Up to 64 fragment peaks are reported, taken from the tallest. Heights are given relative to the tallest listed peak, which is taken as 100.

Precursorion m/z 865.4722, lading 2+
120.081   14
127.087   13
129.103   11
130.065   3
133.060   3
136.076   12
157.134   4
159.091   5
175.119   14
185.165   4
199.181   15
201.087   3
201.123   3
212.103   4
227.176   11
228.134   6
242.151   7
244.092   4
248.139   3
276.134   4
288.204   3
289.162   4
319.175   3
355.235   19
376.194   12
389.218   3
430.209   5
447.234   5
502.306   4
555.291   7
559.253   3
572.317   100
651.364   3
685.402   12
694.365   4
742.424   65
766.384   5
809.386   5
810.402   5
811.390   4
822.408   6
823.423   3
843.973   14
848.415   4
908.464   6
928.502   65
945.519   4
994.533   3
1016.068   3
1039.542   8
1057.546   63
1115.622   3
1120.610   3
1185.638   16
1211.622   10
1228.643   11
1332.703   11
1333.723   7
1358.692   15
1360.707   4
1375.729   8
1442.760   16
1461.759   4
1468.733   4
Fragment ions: y1 = 175.119, y2 = 289.162, y3 = 376.194, y5 = 572.317, y6 = 685.402, y7 = 742.424, y8 = 928.502, y9 = 1057.546, y10 = 1228.643, y11 = 1375.729, b2 = 227.176, b3 = 355.235, b4 = 502.306, y5-NH3 = 555.291, y9-H2O = 1039.542, y10-NH3 = 1211.622, y11-NH3 = 1358.692, a2 = 199.181, internal-LQ = 242.151, internal-QF-CO = 248.139, internal-QF = 276.134, internal-FK[+43.0058] = 319.175, internal-LQF = 389.218, internal-QFK[+43.0058] = 447.234, Imm-F = 120.081, Imm-W = 159.091
Possible peptides:
* LLQFK[+43.0058]EWGLPVSNR, probability 90%
Calculated monoisotopic mass: 1728.9311 Da
Mass error: -0.7 ppm
Bonds covered: 11 of 13
Protein: DNA ligase (ligA, A0A7H8UFQ3)
Taxon: Enterobacter cloacae
Order taken from the database: P10-V11

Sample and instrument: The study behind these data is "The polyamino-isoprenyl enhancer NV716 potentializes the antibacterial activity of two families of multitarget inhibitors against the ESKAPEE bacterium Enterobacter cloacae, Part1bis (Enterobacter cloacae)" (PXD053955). Organism(s): Enterobacter cloacae. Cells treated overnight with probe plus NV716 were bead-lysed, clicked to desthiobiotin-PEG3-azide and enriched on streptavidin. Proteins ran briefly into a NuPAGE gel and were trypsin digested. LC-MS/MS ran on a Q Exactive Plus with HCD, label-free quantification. The sample: strain: ATCC 23355; material: cell lysate; extract: streptavidin enrichment of click-labelled proteins. Proteolysis was carried out with trypsin. What were the spectra measured on? Q Exactive Plus. These are deconvoluted peaks, so an ion of higher charge, the precursor included, can appear at its 1+ m/z.